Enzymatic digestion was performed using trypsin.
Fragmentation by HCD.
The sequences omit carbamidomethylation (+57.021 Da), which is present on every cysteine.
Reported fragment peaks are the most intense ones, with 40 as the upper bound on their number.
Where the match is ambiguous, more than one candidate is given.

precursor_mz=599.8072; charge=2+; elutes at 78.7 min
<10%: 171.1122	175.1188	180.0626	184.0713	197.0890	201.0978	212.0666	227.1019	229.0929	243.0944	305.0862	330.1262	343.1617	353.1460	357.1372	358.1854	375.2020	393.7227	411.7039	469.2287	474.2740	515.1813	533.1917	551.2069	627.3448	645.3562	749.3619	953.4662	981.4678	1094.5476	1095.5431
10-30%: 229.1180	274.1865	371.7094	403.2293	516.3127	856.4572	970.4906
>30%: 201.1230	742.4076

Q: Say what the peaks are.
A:
y1+ +R 175.1188
y2+ +V 274.1865
y3+ +E 403.2293
y4+ +I 516.3127
y5+ +E 645.3562
y6+ +P 742.4076
y6++ 371.7094
y7+ +N 856.4572
y8+ +N 970.4906
b2+ +DI 229.1180
b3+ +N 343.1617
y5-H2O+ 627.3448
y8-NH3+ 953.4662
a2+ 201.1230
int NN-CO 201.0978
int PE 227.1019
int NN 229.0929
int PEIE 469.2287

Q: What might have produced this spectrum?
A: DINNPEIEVR, 99%

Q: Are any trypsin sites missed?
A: Missed cleavages: none.

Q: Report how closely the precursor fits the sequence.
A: Calculated m/z 599.8068 implies an error of +0.7 ppm.

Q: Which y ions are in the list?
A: y1, y2, y3, y4, y5, y6, y7 and y8.